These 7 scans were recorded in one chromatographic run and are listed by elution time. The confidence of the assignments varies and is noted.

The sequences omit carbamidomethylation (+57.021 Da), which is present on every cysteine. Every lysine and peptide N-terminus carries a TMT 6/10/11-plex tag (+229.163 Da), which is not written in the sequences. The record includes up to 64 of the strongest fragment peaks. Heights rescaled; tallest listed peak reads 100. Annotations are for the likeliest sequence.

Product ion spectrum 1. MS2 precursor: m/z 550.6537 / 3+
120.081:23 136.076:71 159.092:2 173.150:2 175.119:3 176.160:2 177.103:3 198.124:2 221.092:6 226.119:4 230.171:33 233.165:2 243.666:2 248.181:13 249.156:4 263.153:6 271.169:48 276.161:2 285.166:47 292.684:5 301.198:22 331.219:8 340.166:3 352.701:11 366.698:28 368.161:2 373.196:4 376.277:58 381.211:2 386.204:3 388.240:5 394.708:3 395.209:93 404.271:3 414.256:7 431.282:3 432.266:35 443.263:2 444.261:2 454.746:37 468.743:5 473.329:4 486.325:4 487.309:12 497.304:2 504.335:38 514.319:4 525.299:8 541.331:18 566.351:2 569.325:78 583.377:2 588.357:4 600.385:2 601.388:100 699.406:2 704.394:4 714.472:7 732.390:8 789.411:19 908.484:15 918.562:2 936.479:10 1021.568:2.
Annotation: 120.081 = imm. F | 136.076 = imm. Y | 198.124 = internal PQ-CO | 221.092 = internal YG | 226.119 = internal PQ | 230.171 = intact tag | 276.161 = b3-H2O++ | 285.166 = b3++ | 292.684 = y3-NH3++ | 301.198 = y3++ | 331.219 = b1 | 366.698 = b4++ | 368.161 = internal YGF | 376.277 = y1 | 386.204 = b5-H2O++ | 395.209 = b5++ | 404.271 = a2 | 414.256 = b2-H2O | 432.266 = b2 | 468.743 = b6++ | 486.325 = y2-H2O | 487.309 = y2-NH3 | 504.335 = y2 | 541.331 = a3 | 569.325 = b3 | 583.377 = y3-H2O | 601.388 = y3 | 704.394 = a4 | 714.472 = y4 | 732.390 = b4 | 789.411 = b5 | 908.484 = a6 | 918.562 = y6 | 936.479 = b6
Putative peptide: TTHYGFLPQK
Certainty: 0.75
Competing matches: other [0.25]

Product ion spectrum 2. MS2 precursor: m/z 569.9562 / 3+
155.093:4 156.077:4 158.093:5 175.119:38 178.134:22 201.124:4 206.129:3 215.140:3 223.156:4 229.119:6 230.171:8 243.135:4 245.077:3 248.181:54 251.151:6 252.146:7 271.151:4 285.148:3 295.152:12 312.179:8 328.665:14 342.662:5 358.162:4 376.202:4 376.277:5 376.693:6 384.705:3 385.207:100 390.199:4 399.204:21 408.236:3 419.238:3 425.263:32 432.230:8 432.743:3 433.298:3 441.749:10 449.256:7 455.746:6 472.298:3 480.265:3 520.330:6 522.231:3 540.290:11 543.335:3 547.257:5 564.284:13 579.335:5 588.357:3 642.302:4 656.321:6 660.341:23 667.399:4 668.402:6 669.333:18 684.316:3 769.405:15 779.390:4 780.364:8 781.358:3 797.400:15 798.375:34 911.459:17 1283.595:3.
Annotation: 158.093 = y1-NH3 | 175.119 = y1 | 201.124 = internal DI-CO | 215.140 = internal LE-CO | 223.156 = internal HL-CO | 229.119 = internal DI | 230.171 = intact tag | 243.135 = internal LE | 245.077 = internal ED | 251.151 = internal HL | 295.152 = y2-NH3 | 312.179 = y2 | 358.162 = internal EDI | 390.199 = b5-H2O++ | 399.204 = b5++ | 408.236 = y3-NH3 | 425.263 = y3 | 455.746 = b6++ | 540.290 = y4 | 564.284 = precursor-NH3+++ | 642.302 = b9++ | 660.341 = b4 | 669.333 = y5 | 769.405 = a5 | 779.390 = b5-H2O | 780.364 = y6-H2O | 797.400 = b5 | 798.375 = y6 | 911.459 = y7 | 1283.595 = b9
Putative peptide: LDSDHLEEDIHR
Certainty: 0.99
Modifications: only the fixed ones | Theoretical neutral mass: 1706.8427 Da

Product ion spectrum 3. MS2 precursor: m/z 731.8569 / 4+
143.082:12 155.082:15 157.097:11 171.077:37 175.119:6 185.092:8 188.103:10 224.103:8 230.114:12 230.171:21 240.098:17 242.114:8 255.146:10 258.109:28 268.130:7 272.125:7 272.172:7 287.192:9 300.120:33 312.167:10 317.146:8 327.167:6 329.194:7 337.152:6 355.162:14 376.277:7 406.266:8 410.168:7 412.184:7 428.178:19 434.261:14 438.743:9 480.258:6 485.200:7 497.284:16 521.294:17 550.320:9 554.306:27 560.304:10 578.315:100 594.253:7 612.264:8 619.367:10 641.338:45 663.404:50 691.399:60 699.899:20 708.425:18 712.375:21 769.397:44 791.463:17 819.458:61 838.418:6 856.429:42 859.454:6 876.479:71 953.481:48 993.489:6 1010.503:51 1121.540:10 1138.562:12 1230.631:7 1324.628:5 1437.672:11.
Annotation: 143.082 = internal P(ox)G-CO | 155.082 = internal GP | 157.097 = internal PS-CO | 171.077 = internal P(ox)G | 175.119 = y1 | 185.092 = internal PS | 224.103 = internal GPS-H2O | 230.114 = internal EQ-CO | 230.171 = intact tag | 240.098 = internal EQ-H2O | 242.114 = internal GPS | 255.146 = y2-NH3 | 258.109 = internal EQ | 268.130 = internal GPP(ox) | 272.172 = y2 | 287.192 = b1 | 300.120 = internal P(ox)GE | 312.167 = y3-NH3 | 329.194 = y3 | 355.162 = internal PP(ox)GS | 406.266 = a2 | 412.184 = internal EQGP | 428.178 = internal P(ox)GEQ | 434.261 = b2 | 480.258 = y5-NH3 | 485.200 = internal P(ox)GEQG | 497.284 = y5 | 521.294 = b3 | 550.320 = a4 | 554.306 = y6 | 560.304 = b4-H2O | 578.315 = b4 | 641.338 = y7 | 663.404 = a5 | 691.399 = b5 | 712.375 = y8 | 769.397 = y9 | 791.463 = a6 | 819.458 = b6 | 838.418 = y10-H2O | 856.429 = y10 | 859.454 = b7-NH3 | 876.479 = b7 | 953.481 = y11 | 1010.503 = y12 | 1121.540 = y13-NH3 | 1138.562 = y13 | 1230.631 = b11 | 1324.628 = y15 | 1437.672 = y16
Putative peptide: GFSGLQGPP(ox)GSP(ox)GSP(ox)GEQGPSGASGPAGPR
Certainty: 0.70
Competing matches: other [0.30]

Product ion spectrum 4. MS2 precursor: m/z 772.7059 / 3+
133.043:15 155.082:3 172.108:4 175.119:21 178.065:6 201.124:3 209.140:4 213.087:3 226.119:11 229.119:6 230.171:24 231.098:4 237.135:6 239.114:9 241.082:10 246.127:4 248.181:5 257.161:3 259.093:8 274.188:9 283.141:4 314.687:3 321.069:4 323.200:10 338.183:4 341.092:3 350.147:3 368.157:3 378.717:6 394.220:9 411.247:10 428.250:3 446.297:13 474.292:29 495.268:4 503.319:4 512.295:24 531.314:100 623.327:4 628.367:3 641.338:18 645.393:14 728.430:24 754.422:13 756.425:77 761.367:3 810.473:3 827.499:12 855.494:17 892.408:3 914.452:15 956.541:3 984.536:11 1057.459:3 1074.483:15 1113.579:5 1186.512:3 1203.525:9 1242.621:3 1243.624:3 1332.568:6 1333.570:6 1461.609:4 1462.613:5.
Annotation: 133.043 = imm. C(cam) | 155.082 = internal GP | 175.119 = y1 | 201.124 = internal VE-CO | 209.140 = internal HV-CO | 213.087 = internal ET-H2O | 226.119 = internal PQ | 229.119 = internal VE | 230.171 = intact tag | 231.098 = internal ET | 237.135 = internal HV | 239.114 = internal TH | 241.082 = internal EE-H2O | 257.161 = y2-NH3 | 259.093 = internal EE | 274.188 = y2 | 283.141 = internal GPQ | 321.069 = internal CC | 338.183 = internal THV | 350.147 = internal ETH-H2O | 368.157 = internal ETH | 394.220 = y3-NH3 | 411.247 = y3 | 446.297 = a2 | 474.292 = b2 | 495.268 = y4-NH3 | 503.319 = a3 | 512.295 = y4 | 531.314 = b3 | 623.327 = y5-H2O | 628.367 = b4 | 641.338 = y5 | 728.430 = a5 | 754.422 = y6 | 756.425 = b5 | 827.499 = a6 | 855.494 = b6 | 914.452 = y7 | 956.541 = a7 | 984.536 = b7 | 1057.459 = y8-NH3 | 1074.483 = y8 | 1113.579 = b8 | 1203.525 = y9 | 1242.621 = b9 | 1243.624 = b9 isotope | 1332.568 = y10 | 1333.570 = y10 isotope | 1461.609 = y11 | 1462.613 = y11 isotope
Putative peptide: PFGPQVEEECCLETHVR
Certainty: 0.99
Modifications: only the fixed ones | Theoretical neutral mass: 2315.0877 Da

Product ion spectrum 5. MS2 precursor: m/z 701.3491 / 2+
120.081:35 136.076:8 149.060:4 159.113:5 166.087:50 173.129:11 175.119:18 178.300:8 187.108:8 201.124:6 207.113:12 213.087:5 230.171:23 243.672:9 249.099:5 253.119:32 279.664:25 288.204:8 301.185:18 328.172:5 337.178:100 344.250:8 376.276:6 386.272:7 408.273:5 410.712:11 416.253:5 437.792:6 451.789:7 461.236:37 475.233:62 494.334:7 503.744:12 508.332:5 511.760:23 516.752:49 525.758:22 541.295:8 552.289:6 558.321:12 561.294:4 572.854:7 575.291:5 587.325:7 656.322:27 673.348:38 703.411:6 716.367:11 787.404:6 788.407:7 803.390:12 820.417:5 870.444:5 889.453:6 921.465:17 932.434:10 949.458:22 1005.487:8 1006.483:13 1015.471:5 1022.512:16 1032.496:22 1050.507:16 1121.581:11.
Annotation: 120.081 = imm. F | 159.113 = internal VS-CO | 166.087 = y1 | 173.129 = internal TV-CO | 187.108 = internal VS | 201.124 = internal TV | 230.171 = intact tag | 253.119 = y2 | 386.272 = b1 | 410.712 = b5++ | 475.233 = b6++ | 516.752 = b7-H2O++ | 525.758 = b7++ | 541.295 = b3-NH3 | 558.321 = b3 | 575.291 = b8++ | 656.322 = b4-NH3 | 673.348 = b4 | 803.390 = b5-NH3 | 820.417 = b5 | 921.465 = a6 | 932.434 = b6-NH3 | 949.458 = b6 | 1022.512 = a7 | 1032.496 = b7-H2O | 1050.507 = b7
Putative peptide: RGDDFETVSF
Certainty: 0.99
Modifications: only the fixed ones | Theoretical neutral mass: 1400.6775 Da

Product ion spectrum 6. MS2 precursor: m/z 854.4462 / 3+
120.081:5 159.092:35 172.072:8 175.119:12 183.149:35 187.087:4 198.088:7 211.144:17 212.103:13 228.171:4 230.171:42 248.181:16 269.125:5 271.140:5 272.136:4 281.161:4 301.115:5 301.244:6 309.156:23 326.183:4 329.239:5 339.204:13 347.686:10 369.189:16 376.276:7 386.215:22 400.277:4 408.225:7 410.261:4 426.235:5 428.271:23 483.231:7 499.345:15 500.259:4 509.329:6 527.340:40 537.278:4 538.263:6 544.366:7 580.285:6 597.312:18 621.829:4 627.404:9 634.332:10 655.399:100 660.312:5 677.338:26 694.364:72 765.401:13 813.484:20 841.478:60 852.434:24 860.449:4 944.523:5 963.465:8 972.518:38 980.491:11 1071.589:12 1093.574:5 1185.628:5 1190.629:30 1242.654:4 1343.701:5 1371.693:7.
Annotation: 159.092 = imm. W | 172.072 = internal NG | 175.119 = y1 | 183.149 = internal PL-CO | 211.144 = internal PL | 212.103 = internal PN | 230.171 = intact tag | 271.140 = internal VNG | 272.136 = y2-NH3 | 301.115 = internal NGE | 309.156 = internal PPN | 339.204 = internal PLQ | 347.686 = y6++ | 369.189 = y3-NH3 | 386.215 = y3 | 400.277 = a2 | 410.261 = b2-H2O | 426.235 = internal PLQS | 428.271 = b2 | 483.231 = y4-NH3 | 499.345 = a3 | 500.259 = y4 | 509.329 = b3-H2O | 527.340 = b3 | 580.285 = y5-NH3 | 597.312 = y5 | 627.404 = a4 | 655.399 = b4 | 677.338 = y6-NH3 | 694.364 = y6 | 765.401 = y7 | 813.484 = a5 | 841.478 = b5 | 852.434 = y8 | 944.523 = a6 | 963.465 = y9-NH3 | 972.518 = b6 | 980.491 = y9 | 1071.589 = b7 | 1093.574 = y10 | 1185.628 = b8 | 1190.629 = y11 | 1242.654 = b9 | 1343.701 = a10 | 1371.693 = b10
Putative peptide: PTVQWMVNGEPLQSAPPNPNR
Certainty: 0.99
Modifications: only the fixed ones | Theoretical neutral mass: 2560.3059 Da

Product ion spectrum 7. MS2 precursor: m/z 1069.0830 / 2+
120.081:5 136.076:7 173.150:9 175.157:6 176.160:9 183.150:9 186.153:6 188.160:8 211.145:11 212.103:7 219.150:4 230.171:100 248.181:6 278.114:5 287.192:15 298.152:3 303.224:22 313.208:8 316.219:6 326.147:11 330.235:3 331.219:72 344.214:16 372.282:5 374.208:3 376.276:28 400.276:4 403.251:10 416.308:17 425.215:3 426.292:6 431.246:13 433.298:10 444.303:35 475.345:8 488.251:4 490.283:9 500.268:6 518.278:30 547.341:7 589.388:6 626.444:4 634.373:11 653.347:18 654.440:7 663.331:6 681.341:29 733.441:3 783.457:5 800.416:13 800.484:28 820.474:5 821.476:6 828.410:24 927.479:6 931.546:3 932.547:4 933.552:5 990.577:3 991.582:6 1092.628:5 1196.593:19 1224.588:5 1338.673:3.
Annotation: 120.081 = imm. F | 136.076 = imm. Y | 230.171 = intact tag | 316.219 = a1 | 326.147 = internal PNN | 344.214 = b1 | 376.276 = y1 | 403.251 = a2 | 425.215 = internal PNNV | 431.246 = b2 | 475.345 = y2 | 490.283 = a3 | 500.268 = b3-H2O | 518.278 = b3 | 589.388 = y3 | 653.347 = a4 | 663.331 = b4-H2O | 681.341 = b4 | 783.457 = y5-NH3 | 800.416 = a5 | 800.484 = y5 | 828.410 = b5 | 927.479 = b6 | 1196.593 = a8 | 1224.588 = b8
Putative peptide: NSSYFVE(-h2o)WIPNNVK
Certainty: 0.85
Competing matches: other [0.15]
Modifications: dehydration on E7 | Theoretical neutral mass: 2136.1410 Da

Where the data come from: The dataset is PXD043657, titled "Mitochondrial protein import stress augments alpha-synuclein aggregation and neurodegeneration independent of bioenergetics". Species: Mus musculus. Experimental condition: material: spinal cord, Triton X-100 insoluble fraction; extract: 0.5% Triton X-100 insoluble fraction. The digesting enzyme was trypsin. The spectra were recorded on Orbitrap Fusion Lumos.